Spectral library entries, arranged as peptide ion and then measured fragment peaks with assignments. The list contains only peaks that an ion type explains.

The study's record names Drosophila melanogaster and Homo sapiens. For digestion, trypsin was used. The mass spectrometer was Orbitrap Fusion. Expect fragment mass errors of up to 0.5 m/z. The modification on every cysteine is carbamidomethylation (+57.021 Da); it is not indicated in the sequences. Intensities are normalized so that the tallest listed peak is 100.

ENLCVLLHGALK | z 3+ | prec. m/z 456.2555
147.33	42	y1
244.22	20	b2
260.26	47	y2
263.31	37	y5++
319.90	33	y6++
376.30	40	y7++
388.30	63	y4
425.93	50	y8++
505.95	50	y9++
525.32	94	y5
526.27	23	y5 13C
638.36	90	y6
639.33	24	y6 13C
751.37	100	y7
752.33	33	y7 13C
850.46	33	y8
Confidence in the match: confident